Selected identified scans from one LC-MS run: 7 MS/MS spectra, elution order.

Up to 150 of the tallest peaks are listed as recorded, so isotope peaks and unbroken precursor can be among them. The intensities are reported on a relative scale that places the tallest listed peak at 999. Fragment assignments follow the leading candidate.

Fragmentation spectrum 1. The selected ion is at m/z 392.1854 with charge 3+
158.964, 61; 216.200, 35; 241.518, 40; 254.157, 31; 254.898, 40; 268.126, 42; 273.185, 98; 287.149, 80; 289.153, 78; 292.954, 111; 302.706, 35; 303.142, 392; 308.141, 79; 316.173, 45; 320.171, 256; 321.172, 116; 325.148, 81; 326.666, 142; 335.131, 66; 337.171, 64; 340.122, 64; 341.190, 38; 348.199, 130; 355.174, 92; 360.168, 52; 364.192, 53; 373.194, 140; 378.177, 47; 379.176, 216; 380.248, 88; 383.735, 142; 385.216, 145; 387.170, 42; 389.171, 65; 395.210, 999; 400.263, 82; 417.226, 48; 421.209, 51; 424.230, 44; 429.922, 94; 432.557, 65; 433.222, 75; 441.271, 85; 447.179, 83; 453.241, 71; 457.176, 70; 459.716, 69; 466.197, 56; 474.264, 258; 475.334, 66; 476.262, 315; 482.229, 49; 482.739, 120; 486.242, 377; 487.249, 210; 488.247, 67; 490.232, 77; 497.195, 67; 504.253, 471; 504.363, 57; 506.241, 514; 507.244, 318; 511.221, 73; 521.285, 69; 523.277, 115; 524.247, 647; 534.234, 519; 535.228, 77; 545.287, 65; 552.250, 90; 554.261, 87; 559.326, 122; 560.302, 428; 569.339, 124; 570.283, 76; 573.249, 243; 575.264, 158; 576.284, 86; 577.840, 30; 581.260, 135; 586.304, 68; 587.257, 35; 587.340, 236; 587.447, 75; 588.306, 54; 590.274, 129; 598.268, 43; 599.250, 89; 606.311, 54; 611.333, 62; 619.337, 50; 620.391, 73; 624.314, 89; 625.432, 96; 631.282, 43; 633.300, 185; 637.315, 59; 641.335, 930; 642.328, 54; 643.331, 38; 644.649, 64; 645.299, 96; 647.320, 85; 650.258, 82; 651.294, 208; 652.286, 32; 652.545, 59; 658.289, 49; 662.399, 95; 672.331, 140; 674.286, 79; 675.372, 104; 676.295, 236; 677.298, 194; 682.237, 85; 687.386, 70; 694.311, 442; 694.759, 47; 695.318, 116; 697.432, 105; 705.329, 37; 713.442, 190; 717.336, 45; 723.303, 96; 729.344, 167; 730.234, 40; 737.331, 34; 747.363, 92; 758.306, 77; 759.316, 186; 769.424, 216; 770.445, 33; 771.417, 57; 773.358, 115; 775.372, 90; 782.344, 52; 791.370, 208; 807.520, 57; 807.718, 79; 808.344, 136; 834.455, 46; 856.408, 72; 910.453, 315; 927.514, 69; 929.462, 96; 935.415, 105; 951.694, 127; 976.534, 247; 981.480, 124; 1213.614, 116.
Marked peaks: {"395.210": "y3 +GYR", "524.247": "y4 +E", "758.306": "y6 +SM[+15.9949]", "506.241": "y8++ +RP", "320.171": "b2 +YR", "417.226": "b3 +P", "504.253": "b4 +S", "651.294": "b5 +M[+15.9949]", "378.177": "y3-NH3", "791.370": "y7-CH4SO", "303.142": "b2-NH3", "486.242": "b4-H2O", "773.358": "b7-CH4SO", "476.262": "a4", "321.172": "b2 M+1", "487.249": "b4-H2O M+1"}
Peptide: YRPSM[+15.9949]EGYR [highly likely, 90%]

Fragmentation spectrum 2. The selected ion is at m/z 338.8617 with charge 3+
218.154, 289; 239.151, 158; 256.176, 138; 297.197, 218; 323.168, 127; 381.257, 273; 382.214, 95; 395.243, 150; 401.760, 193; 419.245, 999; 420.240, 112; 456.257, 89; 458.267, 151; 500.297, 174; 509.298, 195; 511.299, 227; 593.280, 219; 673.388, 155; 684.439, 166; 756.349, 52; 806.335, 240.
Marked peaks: {"218.154": "y2 +AK", "256.176": "b2 +VR", "419.245": "b3 +Y", "239.151": "b2-NH3"}
Peptide: VRYPPSPAK [highly likely, 90%]

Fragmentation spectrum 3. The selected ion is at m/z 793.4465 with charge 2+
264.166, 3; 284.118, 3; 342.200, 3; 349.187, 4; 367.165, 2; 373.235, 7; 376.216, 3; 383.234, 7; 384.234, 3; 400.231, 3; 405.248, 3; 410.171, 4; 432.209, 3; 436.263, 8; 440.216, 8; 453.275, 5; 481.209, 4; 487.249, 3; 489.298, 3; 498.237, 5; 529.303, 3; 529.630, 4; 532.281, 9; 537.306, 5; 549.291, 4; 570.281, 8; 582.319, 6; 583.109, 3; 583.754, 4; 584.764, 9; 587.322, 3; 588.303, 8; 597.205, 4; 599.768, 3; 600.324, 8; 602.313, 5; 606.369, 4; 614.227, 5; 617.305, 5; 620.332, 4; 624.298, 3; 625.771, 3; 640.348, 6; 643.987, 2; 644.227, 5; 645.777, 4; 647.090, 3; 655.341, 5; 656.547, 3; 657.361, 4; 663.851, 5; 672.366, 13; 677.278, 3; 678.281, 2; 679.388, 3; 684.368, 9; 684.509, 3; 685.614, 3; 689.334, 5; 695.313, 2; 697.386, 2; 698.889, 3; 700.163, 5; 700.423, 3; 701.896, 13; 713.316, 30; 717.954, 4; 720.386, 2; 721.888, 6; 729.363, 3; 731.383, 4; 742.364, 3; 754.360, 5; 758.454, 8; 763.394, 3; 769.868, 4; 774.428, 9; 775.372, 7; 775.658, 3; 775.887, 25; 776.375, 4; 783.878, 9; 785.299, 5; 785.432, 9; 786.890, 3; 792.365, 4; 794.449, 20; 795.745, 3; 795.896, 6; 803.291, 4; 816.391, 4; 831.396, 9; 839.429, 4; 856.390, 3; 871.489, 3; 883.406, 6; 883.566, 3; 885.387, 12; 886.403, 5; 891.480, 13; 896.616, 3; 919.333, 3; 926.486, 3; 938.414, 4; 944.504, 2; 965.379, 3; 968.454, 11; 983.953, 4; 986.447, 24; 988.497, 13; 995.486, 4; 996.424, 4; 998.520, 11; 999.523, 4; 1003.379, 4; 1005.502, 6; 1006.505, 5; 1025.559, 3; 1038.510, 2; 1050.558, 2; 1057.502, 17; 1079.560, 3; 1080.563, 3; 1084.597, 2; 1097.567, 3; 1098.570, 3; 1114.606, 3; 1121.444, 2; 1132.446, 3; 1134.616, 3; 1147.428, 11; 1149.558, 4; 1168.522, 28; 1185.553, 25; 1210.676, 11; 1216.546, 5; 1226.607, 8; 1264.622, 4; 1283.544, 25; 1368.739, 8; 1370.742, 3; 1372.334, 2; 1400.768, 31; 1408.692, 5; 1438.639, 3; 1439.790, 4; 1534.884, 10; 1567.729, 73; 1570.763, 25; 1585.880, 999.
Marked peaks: {"376.216": "y4", "489.298": "y5 +I", "891.480": "y9", "1005.502": "y10 +N", "1400.768": "y14", "453.275": "b5", "998.520": "b10", "549.291": "b11++ +V", "1210.676": "b12 +I", "1368.739": "b14 +SA", "1439.790": "b15 +A", "720.386": "b15++", "988.497": "y10-NH3", "436.263": "b5-NH3", "1080.563": "b11-NH3", "640.348": "b13-H2O++", "999.523": "b10 M+1", "1006.505": "y10 M+1"}
Peptide: GKGPLKNTSDVISAAK [highly likely, 90%]

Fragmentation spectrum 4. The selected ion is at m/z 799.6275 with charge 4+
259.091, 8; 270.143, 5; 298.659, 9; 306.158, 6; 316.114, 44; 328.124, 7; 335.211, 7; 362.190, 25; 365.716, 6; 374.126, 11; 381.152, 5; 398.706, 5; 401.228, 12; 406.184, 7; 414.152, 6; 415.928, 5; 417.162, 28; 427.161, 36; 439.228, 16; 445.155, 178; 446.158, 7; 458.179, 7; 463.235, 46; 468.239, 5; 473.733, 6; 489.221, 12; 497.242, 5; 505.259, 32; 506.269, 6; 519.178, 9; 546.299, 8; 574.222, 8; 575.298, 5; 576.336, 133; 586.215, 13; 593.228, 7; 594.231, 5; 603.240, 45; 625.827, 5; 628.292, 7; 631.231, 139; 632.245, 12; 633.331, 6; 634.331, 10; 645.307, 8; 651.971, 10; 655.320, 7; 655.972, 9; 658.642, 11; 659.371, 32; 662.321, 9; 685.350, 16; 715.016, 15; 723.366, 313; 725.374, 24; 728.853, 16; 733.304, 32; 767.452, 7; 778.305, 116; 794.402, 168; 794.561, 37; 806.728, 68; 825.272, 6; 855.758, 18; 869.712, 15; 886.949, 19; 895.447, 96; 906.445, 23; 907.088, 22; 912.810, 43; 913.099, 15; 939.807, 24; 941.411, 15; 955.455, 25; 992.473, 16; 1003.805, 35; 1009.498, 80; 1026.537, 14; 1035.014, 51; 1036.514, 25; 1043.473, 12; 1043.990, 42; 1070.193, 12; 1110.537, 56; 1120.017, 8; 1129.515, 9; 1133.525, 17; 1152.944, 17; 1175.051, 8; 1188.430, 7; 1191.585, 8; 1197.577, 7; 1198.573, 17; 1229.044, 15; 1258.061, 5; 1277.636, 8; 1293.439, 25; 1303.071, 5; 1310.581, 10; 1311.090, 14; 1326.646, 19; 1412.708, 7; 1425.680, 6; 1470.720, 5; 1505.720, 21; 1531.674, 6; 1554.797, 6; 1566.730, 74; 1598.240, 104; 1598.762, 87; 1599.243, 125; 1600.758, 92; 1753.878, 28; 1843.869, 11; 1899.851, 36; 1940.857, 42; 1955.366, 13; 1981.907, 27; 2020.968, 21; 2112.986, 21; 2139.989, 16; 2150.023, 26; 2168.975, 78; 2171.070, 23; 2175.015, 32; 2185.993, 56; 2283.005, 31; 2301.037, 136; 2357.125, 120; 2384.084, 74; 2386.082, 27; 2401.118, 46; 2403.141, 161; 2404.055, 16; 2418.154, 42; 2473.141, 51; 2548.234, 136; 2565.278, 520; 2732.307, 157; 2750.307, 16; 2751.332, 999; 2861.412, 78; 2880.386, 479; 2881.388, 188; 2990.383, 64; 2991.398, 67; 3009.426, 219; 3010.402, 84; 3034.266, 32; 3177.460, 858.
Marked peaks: {"576.336": "y5", "497.242": "y9++", "1026.537": "y19++", "806.728": "y22+++ +HTK", "2565.278": "y23 +F", "855.758": "y23+++", "2751.332": "y24 +W", "2880.386": "y25 +E", "3009.426": "y26 +E", "1003.805": "y26+++", "316.114": "b3 +DAE", "445.155": "b4 +E", "631.231": "b5 +W", "778.305": "b6 +F", "458.179": "b7++ +H", "2418.154": "b21", "1310.581": "b23++ +AM", "2548.234": "y23-NH3", "2185.993": "b19-NH3", "2401.118": "b21-NH3", "603.240": "a5", "259.091": "internal EE", "446.158": "b4 M+1", "1311.090": "b23++ M+1", "2881.388": "y25 M+1"}
Peptide: DAEEWFHTKSAELNKEVSTNTAMIQTSK [highly likely, 90%]

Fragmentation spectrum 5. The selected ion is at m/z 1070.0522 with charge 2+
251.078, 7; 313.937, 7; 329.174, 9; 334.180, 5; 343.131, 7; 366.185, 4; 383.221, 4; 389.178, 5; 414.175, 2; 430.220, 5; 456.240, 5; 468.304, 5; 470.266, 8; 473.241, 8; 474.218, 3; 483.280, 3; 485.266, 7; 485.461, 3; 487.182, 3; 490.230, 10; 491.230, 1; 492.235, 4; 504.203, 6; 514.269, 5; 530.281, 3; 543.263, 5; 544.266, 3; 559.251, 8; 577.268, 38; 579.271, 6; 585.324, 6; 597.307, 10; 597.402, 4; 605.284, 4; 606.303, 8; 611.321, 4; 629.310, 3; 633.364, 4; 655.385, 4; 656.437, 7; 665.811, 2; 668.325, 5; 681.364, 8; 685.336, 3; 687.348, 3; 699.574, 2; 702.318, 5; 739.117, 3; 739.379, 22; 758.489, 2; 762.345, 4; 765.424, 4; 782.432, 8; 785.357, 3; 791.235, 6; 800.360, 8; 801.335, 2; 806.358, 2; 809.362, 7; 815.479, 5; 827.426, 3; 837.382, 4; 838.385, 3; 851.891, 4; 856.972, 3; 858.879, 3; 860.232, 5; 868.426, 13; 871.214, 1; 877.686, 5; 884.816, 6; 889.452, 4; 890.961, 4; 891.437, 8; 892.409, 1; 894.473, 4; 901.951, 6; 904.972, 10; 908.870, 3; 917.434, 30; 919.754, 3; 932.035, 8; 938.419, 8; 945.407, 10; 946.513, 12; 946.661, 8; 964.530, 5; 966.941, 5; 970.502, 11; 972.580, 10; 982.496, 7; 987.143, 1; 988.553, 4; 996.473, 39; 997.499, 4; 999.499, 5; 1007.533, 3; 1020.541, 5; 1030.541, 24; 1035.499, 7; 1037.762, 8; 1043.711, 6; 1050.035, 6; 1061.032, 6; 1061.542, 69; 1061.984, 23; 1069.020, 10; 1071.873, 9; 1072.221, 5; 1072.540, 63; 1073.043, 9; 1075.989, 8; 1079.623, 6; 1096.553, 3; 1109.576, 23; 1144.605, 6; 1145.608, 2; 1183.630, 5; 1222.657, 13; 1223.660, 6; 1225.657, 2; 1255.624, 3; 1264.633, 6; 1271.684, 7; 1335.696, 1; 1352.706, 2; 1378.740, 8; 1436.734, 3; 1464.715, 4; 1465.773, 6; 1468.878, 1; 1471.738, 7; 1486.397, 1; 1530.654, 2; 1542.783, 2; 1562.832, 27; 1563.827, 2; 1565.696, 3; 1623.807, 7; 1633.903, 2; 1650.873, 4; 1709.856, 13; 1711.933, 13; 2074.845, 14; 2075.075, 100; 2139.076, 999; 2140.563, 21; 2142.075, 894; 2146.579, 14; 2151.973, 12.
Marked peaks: {"383.221": "y3 +HAR", "597.307": "y5 +DV", "739.379": "y7 +AA", "868.426": "y8 +E", "996.473": "y9 +Q", "1109.576": "y10 +L", "1222.657": "y11 +I", "1378.740": "y13 +GV", "1465.773": "y14 +S", "1562.832": "y15 +P", "889.452": "y17++ +QS", "490.230": "b4", "577.268": "b5 +S", "917.434": "b9", "1030.541": "b10 +I", "1271.684": "b12 +LQ", "1471.738": "b14 +EA", "1542.783": "b15 +A", "366.185": "y3-NH3", "681.364": "y13-NH3++", "559.251": "b5-H2O", "800.360": "b8-H2O", "801.335": "b8-NH3", "334.180": "a3", "1061.032": "p-H2O++", "1061.542": "p-NH3++", "2139.076": "p", "491.230": "b4 M+1", "1223.660": "y11 M+1", "1563.827": "y15 M+1"}
Peptide: TM[+15.9949]IQSPSGVILQEAADVHAR [highly likely, 90%]

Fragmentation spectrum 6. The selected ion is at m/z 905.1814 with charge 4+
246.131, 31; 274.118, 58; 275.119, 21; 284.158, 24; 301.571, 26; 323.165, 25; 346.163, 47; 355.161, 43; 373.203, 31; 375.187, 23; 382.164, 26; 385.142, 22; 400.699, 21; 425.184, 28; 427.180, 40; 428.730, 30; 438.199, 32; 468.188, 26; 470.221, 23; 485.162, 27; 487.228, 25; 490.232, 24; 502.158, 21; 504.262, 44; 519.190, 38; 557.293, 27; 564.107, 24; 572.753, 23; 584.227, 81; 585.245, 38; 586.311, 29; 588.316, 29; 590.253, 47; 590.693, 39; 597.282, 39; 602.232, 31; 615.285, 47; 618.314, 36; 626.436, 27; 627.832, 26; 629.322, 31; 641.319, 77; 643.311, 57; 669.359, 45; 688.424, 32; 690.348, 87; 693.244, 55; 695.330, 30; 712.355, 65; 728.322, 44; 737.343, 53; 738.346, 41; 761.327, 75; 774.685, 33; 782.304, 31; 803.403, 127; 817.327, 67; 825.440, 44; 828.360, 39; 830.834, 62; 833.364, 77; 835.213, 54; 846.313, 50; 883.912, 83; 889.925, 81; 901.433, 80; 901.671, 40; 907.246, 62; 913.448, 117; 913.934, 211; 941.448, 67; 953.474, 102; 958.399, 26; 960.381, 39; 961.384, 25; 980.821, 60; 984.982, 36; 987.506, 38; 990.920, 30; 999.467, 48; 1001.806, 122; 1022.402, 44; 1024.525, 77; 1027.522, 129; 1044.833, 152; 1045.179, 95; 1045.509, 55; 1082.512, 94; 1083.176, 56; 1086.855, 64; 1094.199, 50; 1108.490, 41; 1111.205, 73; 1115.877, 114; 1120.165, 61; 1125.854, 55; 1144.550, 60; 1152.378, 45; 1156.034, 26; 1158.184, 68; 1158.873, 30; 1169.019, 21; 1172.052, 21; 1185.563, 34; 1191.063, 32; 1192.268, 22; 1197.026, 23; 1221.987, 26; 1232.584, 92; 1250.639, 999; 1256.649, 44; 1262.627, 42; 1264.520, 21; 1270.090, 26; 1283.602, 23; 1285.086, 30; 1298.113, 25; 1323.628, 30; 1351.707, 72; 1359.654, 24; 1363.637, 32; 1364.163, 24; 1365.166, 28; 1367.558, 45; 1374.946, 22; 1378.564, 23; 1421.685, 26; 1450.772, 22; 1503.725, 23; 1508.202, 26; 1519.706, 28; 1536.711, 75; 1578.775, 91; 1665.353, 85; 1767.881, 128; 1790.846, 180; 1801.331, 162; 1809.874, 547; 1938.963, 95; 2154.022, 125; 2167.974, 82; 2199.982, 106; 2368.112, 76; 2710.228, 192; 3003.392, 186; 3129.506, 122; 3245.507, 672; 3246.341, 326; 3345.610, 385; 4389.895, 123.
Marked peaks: {"504.262": "y4", "641.319": "y5 +H", "712.355": "y6 +A", "825.440": "y7 +L", "1024.525": "y9 +QA", "1250.639": "y11 +PE", "1351.707": "y12 +T", "1450.772": "y13 +V", "913.448": "y16++ +PYD", "1938.963": "y17 +L", "1256.649": "y23++", "1364.163": "y25++ +SQ", "3003.392": "y27 +M[+15.9949]E", "1001.806": "y27+++", "3245.507": "y29 +NQ", "1082.512": "y29+++", "274.118": "b2 +SW", "487.228": "b4 +VN", "615.285": "b5 +Q", "1264.520": "b11", "2167.974": "b19", "2368.112": "b21 +VT", "695.330": "y6-NH3", "597.282": "b5-H2O", "960.381": "b8-H2O", "355.161": "internal PEQ", "275.119": "b2 M+1", "961.384": "b8-H2O M+1"}
Peptide: SWVNQM[+15.9949]ESQTGEASKLPYDVTPEQALAHEEVK [highly likely, 90%]

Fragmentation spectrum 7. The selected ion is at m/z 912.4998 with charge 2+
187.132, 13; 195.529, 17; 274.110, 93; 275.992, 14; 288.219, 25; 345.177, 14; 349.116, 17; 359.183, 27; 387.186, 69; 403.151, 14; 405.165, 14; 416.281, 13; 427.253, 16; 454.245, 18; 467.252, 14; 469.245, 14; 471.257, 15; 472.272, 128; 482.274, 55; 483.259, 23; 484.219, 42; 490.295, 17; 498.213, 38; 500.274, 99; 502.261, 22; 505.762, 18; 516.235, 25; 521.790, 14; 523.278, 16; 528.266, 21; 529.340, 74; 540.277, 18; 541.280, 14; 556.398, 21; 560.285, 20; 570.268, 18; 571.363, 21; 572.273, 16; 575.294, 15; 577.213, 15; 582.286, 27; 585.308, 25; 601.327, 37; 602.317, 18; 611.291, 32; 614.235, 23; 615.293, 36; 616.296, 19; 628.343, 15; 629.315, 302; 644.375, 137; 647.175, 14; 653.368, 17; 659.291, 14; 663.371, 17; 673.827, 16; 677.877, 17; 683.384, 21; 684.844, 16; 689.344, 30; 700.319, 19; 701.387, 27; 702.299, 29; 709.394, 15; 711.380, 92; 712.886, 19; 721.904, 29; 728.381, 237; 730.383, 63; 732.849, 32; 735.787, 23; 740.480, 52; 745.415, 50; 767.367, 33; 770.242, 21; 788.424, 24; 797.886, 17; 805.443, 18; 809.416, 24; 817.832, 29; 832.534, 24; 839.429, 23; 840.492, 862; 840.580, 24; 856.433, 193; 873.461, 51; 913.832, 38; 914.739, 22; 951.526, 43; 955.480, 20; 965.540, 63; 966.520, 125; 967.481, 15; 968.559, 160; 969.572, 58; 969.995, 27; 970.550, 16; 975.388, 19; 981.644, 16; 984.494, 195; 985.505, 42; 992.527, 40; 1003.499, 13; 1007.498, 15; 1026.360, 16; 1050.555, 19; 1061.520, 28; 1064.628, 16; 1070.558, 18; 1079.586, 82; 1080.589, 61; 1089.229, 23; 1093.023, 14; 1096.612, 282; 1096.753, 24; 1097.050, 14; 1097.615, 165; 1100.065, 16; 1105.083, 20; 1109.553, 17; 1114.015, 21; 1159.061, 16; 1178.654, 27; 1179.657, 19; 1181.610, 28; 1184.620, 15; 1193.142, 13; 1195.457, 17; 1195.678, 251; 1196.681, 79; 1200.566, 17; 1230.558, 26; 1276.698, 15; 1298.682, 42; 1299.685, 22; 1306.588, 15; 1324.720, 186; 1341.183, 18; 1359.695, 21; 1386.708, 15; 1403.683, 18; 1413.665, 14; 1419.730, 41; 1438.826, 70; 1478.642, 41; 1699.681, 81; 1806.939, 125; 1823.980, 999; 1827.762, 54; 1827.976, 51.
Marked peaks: {"529.340": "y5", "644.375": "y6 +D", "840.492": "y8 +PV", "968.559": "y9 +Q", "1096.612": "y10 +Q", "1195.678": "y11 +V", "1324.720": "y12 +E", "387.186": "b4", "500.274": "b5 +L", "629.315": "b6 +E", "728.381": "b7 +V", "856.433": "b8 +Q", "984.494": "b9 +Q", "951.526": "y9-NH3", "1079.586": "y10-NH3", "1178.654": "y11-NH3", "611.291": "b6-H2O", "839.429": "b8-NH3", "967.481": "b9-NH3", "1823.980": "p", "985.505": "b9 M+1", "1080.589": "y10-NH3 M+1", "1097.615": "y10 M+1", "1179.657": "y11-NH3 M+1", "1196.681": "y11 M+1"}
Peptide: TGDLLEVQQPVDLGALR [almost certain, 99%]

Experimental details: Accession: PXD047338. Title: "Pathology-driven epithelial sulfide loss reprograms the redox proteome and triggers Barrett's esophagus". Sample species: Homo sapiens. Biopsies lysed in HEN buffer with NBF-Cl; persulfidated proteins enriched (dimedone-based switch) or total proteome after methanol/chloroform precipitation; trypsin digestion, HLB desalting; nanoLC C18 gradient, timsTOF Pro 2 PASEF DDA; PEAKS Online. Recorded for this sample: material: esophageal biopsy. Digest: trypsin. Data acquired on timsTOF Pro 2.